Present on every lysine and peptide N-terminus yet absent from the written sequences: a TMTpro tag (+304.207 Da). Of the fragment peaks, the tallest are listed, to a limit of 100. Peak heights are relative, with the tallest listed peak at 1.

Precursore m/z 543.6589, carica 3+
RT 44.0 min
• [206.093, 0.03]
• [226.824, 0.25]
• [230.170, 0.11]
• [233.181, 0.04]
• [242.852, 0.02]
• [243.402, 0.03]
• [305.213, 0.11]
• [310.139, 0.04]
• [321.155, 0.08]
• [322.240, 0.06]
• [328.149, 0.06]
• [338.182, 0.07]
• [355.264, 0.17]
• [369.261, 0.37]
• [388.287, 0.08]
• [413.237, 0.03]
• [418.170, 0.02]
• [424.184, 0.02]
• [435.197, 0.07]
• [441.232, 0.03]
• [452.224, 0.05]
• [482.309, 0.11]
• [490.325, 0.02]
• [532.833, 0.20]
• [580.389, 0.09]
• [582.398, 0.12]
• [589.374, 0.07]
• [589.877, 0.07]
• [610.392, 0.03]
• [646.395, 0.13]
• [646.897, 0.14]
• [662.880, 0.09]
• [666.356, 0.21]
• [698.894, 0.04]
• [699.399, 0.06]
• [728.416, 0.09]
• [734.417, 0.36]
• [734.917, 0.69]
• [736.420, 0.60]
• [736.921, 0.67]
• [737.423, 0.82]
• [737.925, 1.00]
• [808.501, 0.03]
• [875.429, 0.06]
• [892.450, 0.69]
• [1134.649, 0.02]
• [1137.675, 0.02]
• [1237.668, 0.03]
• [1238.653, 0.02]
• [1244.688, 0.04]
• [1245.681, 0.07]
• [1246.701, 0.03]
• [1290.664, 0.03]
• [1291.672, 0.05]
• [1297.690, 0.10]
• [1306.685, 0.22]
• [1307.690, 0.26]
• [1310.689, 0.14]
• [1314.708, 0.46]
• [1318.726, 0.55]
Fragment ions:
338.182 y2 +YR
452.224 y3 +N
666.356 y5 +TI
892.450 y7 +PE
369.261 b1++ +K
482.309 b3++ +PE
532.833 b4++ +T
589.374 b5++ +I
646.395 b6++ +N
321.155 y2-NH3
435.197 y3-NH3
875.429 y7-NH3
310.139 int. PET-H2O
328.149 int. PET
441.232 int. PETI
305.213 tag ion
589.877 b5++ isotope
646.897 b6++ isotope
Likeliest peptide: KPETINYR [99%]
PTMs: only the fixed ones | Elemental formula: C61[13C]14H123N15[15N]4O20 | Calculated mass: 1627.9543 Da | Error: +0.4 ppm | Share of listed intensity explained: 25% | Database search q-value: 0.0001 | Protein match: DNA-directed RNA polymerase subunit beta' (rpoC, Q6MJ10) | Location: 40-47 | Protein's organism: Bdellovibrio bacteriovorus | Observed mass: 1627.955 Da | Order taken from the database: P2-E3, Y7-R8

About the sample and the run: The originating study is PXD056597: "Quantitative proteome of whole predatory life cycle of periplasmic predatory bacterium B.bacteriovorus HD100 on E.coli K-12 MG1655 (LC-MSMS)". The specimen is from Bdellovibrio bacteriovorus HD100. Recorded for this sample: strain: HD100 and K-12 MG1655; material: cell pellet; genotype: wild type; medium: Ca/HEPES buffer. Proteins were subjected to digestion with trypsin. Note that the instrument was Orbitrap Fusion Lumos.